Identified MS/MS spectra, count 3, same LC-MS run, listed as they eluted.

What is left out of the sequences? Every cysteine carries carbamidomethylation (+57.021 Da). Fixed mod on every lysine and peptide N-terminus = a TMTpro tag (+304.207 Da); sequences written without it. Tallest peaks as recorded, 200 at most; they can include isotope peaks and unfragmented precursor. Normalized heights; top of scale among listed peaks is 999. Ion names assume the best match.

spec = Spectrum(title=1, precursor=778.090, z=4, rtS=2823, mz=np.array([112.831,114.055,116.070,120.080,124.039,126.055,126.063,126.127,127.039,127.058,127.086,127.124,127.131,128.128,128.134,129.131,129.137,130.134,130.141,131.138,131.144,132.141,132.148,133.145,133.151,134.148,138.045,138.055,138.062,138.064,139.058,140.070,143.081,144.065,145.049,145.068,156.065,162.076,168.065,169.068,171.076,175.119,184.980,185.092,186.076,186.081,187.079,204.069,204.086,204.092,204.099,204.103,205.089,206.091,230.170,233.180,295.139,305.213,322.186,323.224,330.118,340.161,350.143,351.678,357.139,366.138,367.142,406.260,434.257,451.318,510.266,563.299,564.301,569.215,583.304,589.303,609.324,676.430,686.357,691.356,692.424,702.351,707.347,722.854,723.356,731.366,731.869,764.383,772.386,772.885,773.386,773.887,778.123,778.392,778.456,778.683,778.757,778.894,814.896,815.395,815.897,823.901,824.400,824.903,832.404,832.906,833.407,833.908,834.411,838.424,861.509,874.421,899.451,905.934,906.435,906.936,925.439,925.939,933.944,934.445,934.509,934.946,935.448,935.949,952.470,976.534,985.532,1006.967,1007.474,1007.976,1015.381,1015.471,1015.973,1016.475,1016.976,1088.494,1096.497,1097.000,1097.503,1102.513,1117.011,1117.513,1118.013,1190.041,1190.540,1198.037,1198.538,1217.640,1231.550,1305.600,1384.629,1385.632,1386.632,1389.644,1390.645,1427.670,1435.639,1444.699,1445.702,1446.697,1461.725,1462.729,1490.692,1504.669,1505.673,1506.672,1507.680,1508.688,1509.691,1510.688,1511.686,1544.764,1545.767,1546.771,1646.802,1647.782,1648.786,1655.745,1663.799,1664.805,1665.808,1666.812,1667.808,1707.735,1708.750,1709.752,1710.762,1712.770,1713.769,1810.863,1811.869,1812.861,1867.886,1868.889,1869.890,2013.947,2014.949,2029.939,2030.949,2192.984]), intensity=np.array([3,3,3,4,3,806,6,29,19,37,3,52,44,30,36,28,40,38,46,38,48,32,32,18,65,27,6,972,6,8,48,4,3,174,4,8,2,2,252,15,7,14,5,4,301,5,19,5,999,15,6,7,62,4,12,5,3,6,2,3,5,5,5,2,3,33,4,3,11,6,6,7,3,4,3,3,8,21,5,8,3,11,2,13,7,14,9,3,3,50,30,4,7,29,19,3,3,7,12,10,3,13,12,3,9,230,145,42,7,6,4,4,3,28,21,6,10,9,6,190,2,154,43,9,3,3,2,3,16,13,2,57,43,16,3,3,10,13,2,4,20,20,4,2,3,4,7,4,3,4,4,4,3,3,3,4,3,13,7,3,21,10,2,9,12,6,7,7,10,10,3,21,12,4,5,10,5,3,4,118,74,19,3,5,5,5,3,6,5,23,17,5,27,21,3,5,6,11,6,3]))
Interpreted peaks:
- y1, 175.12
- b1, 434.26
- b5-H2O, 934.45
- ox HexNAc fragment, 138.06
- ox HexNAc fragment, 144.07
- ox HexNAc-2H2O, 168.07
- ox HexNAc-H2O, 186.08
- ox HexNAc, 204.09
- ox HexHexNAc, 366.14
- Y0++, 731.37
- Y1++, 832.91
- Y1+Fuc++, 905.93
- Y2+Fuc++, 1007.47
- Y3++, 1015.47
- Y0, 1461.73
- Y1, 1664.81
- Y1+Fuc, 1810.86
- Y2, 1867.89
- Y3, 2029.94
- tag ion, 305.21
- reporter, 126.13
- reporter, 127.12
- reporter, 127.13
- reporter, 128.13
- reporter, 128.13
- reporter, 129.13
- reporter, 129.14
- reporter, 130.13
- reporter, 130.14
- reporter, 131.14
- reporter, 131.14
- reporter, 132.14
- reporter, 132.15
- reporter, 133.15
- reporter, 133.15
- reporter, 134.15
- ox HexNAc fragment M+1, 139.06
- ox HexNAc fragment M+1, 145.07
- ox HexNAc-2H2O M+1, 169.07
- ox HexNAc-H2O M+1, 187.08
- ox HexHexNAc M+1, 367.14
- Y0++ M+1, 731.87
- Y1++ M+1, 833.41
- Y1++ M+2, 833.91
- Y1++ M+3, 834.41
- Y1+Fuc++ M+1, 906.44
- Y1+Fuc++ M+2, 906.94
- b5-H2O M+1, 935.45
- Y2+Fuc++ M+1, 1007.98
- Y3++ M+1, 1015.97
- Y3++ M+2, 1016.48
- Y3++ M+3, 1016.98
- Y0 M+1, 1462.73
- Y1 M+1, 1665.81
- Y1 M+2, 1666.81
- Y1 M+3, 1667.81
- Y1+Fuc M+1, 1811.87
- Y1+Fuc M+2, 1812.86
- Y2 M+1, 1868.89
- Y2 M+2, 1869.89
- Y3 M+1, 2030.95
Best hit: EEQFN(+1647.61)STFR 90%
PTMs: an N-glycan of composition HexNAc5Hex3Fuc1 on N5; Explained intensity: 70%; Cleavages seen: 2 of 8; Taxon: Homo sapiens; Stretches of unproven order: E2-F8

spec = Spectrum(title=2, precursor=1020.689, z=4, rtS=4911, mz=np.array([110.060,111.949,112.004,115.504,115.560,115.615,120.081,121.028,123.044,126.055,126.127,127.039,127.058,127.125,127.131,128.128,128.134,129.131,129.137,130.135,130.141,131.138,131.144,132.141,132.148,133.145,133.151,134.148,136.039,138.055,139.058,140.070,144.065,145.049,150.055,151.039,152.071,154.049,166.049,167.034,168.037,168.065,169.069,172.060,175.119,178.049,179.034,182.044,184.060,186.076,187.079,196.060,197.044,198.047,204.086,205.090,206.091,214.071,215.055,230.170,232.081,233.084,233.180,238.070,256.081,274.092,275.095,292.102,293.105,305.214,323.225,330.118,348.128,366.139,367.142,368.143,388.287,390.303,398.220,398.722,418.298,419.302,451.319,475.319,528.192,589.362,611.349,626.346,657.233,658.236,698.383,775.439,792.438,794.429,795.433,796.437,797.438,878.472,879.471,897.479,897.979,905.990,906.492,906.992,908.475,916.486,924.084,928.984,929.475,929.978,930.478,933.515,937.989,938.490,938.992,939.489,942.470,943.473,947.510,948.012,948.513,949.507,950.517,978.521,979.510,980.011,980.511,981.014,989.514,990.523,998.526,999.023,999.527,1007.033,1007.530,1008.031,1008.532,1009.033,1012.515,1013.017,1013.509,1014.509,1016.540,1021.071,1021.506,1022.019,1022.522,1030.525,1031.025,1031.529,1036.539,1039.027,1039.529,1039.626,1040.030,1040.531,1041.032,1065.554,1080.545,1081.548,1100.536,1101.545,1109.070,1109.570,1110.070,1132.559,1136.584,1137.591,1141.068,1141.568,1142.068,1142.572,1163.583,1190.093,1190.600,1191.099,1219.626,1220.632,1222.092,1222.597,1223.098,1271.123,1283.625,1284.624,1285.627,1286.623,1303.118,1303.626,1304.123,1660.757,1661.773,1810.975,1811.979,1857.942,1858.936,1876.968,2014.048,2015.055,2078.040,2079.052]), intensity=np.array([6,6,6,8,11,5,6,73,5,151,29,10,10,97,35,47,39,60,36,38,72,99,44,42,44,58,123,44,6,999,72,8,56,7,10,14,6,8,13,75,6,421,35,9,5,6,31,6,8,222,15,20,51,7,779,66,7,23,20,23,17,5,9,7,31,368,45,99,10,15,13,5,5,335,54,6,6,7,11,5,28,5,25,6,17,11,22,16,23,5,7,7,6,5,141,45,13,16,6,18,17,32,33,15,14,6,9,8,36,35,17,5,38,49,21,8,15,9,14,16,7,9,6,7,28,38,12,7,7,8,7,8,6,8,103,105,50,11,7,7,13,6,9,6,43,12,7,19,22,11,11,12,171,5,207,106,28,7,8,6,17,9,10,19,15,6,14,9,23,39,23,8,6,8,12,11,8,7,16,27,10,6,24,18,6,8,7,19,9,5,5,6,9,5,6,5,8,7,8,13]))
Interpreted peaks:
- y1, 451.32
- y2, 611.35
- y4, 795.43
- y4++, 398.22
- y5, 942.47
- y6, 1013.51
- y7, 1100.54
- b1, 418.30
- b3, 589.36
- y5-CH4SO, 878.47
- y6-CH4SO, 949.51
- y7-CH4SO, 1036.54
- b7-CH4SO, 1016.54
- ox HexNAc fragment, 138.06
- ox HexNAc fragment, 144.07
- ox HexNAc-2H2O, 168.07
- ox HexNAc-H2O, 186.08
- ox HexNAc, 204.09
- ox NeuAc-H2O, 274.09
- ox NeuAc, 292.10
- ox HexHexNAc, 366.14
- ox Hex2HexNAc, 528.19
- ox HexHexNAcNeuAc, 657.23
- Y0++, 937.99
- Y1++, 1039.53
- Y2++, 1141.07
- Y3++, 1222.09
- tag ion, 305.21
- reporter, 126.13
- reporter, 127.13
- reporter, 127.13
- reporter, 128.13
- reporter, 128.13
- reporter, 129.13
- reporter, 129.14
- reporter, 130.14
- reporter, 130.14
- reporter, 131.14
- reporter, 131.14
- reporter, 132.14
- reporter, 132.15
- reporter, 133.15
- reporter, 133.15
- reporter, 134.15
- ox HexNAc fragment M+1, 139.06
- ox HexNAc-2H2O M+1, 169.07
- ox HexNAc-H2O M+1, 187.08
- ox HexNAc M+1, 205.09
- ox HexNAc M+2, 206.09
- ox NeuAc-H2O M+1, 275.10
- ox NeuAc M+1, 293.11
- ox HexHexNAc M+1, 367.14
- ox HexHexNAc M+2, 368.14
- y4++ M+1, 398.72
- b1 M+1, 419.30
- ox HexHexNAcNeuAc M+1, 658.24
- y4 M+1, 796.44
- y4 M+2, 797.44
- y5-CH4SO M+1, 879.47
- Y0++ M+1, 938.49
- Y0++ M+2, 938.99
- Y0++ M+3, 939.49
- y5 M+1, 943.47
- y6-CH4SO M+1, 950.52
- y6 M+1, 1014.51
- Y1++ M+1, 1040.03
- Y1++ M+2, 1040.53
- Y1++ M+3, 1041.03
- y7 M+1, 1101.55
- Y2++ M+1, 1141.57
- Y2++ M+2, 1142.07
- Y2++ M+3, 1142.57
- Y3++ M+1, 1222.60
- Y3++ M+2, 1223.10
Best hit: LGN(+2204.77)WSAM(+15.99)PSCK 90%
PTMs: an N-glycan of composition HexNAc4Hex5NeuAc2 on N3 and oxidation on M7; Explained intensity: 75%; Cleavages seen: 8 of 10; Taxon: Homo sapiens; Stretches of unproven order: G2-N3, P8-S9

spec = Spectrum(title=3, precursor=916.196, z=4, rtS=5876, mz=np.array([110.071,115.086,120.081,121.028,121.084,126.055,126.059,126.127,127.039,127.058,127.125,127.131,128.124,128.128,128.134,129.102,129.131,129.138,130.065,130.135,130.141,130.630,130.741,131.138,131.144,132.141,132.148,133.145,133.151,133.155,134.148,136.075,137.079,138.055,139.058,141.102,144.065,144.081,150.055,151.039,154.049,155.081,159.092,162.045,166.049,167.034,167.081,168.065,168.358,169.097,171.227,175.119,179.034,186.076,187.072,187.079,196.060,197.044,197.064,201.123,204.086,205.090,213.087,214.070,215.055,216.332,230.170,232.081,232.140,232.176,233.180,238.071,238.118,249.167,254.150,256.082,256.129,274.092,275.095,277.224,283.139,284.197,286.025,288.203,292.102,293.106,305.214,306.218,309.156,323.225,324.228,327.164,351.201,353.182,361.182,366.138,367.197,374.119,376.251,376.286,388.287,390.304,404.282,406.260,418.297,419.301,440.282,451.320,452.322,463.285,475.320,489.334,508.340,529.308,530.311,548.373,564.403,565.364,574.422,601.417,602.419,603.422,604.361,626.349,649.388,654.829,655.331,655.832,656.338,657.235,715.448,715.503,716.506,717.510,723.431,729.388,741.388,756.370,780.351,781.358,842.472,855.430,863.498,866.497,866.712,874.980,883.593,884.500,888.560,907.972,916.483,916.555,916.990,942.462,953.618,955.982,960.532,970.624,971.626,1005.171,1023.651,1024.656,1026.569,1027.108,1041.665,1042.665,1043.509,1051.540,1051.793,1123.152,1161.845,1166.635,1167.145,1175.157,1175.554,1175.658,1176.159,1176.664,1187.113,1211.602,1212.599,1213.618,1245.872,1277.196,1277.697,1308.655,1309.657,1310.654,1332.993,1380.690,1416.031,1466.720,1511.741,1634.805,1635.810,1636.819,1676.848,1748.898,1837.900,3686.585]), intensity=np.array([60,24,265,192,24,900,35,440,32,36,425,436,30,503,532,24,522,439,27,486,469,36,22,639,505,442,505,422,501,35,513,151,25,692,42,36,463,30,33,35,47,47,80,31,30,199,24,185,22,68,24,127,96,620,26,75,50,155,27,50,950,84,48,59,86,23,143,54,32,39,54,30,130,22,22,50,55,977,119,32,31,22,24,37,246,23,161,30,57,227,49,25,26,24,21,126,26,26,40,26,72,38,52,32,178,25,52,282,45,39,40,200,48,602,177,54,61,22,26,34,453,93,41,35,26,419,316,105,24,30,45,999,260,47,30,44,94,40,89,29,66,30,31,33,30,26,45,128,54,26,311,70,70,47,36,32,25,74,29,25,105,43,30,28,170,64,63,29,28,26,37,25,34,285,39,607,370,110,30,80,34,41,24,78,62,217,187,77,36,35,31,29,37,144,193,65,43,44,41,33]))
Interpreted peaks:
- y1, 175.12
- y5, 529.31
- y7, 741.39
- y9, 942.46
- y10, 1043.51
- y12, 1211.60
- y13, 1308.66
- y13++, 654.83
- y17, 1634.81
- b1, 418.30
- b2, 489.33
- b3, 602.42
- b4, 715.50
- b6, 883.59
- b7, 970.62
- b8, 1041.67
- b8-H2O, 1023.65
- a1, 390.30
- ox HexNAc fragment, 138.06
- ox HexNAc fragment, 144.07
- ox HexNAc-2H2O, 168.07
- ox HexNAc-H2O, 186.08
- ox HexNAc, 204.09
- ox NeuAc-H2O, 274.09
- ox NeuAc, 292.10
- ox HexHexNAc, 366.14
- Y0++, 1175.16
- int PA-CO, 141.10
- int PA, 169.10
- int PD, 213.09
- int PAS-H2O, 238.12
- int PAS, 256.13
- int ILP, 324.23
- int PASA, 327.16
- int SAPP, 353.18
- int PPAT, 367.20
- tag ion, 305.21
- reporter, 126.13
- reporter, 127.13
- reporter, 127.13
- reporter, 128.12
- reporter, 128.13
- reporter, 128.13
- reporter, 129.13
- reporter, 129.14
- reporter, 130.14
- reporter, 130.14
- reporter, 131.14
- reporter, 131.14
- reporter, 132.14
- reporter, 132.15
- reporter, 133.15
- reporter, 133.15
- reporter, 133.16
- reporter, 134.15
- ox HexNAc fragment M+1, 139.06
- ox HexNAc-H2O M+1, 187.08
- ox HexNAc M+1, 205.09
- ox NeuAc-H2O M+1, 275.10
- ox NeuAc M+1, 293.11
- tag ion M+1, 306.22
- b1 M+1, 419.30
- y5 M+1, 530.31
- b3 M+1, 603.42
- y13++ M+1, 655.33
- y13++ M+2, 655.83
- y13++ M+3, 656.34
- b4 M+1, 716.51
- b4 M+2, 717.51
- b7 M+1, 971.63
- b8-H2O M+1, 1024.66
- b8 M+1, 1042.67
- Y0++ M+1, 1175.66
- Y0++ M+2, 1176.16
- Y0++ M+3, 1176.66
- y12 M+1, 1212.60
- y13 M+1, 1309.66
- y13 M+2, 1310.65
- y17 M+1, 1635.81
- y17 M+2, 1636.82
Best hit: LAILPASAPPATSNPDPAVSR plus O-linked sugar of composition HexNAc2Hex2NeuAc2 (+1312.455 Da), site not determined 90%

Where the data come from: The biological material was derived from Homo sapiens. The protease used was trypsin. How were the spectra acquired? On Orbitrap Exploris 480, using HCD.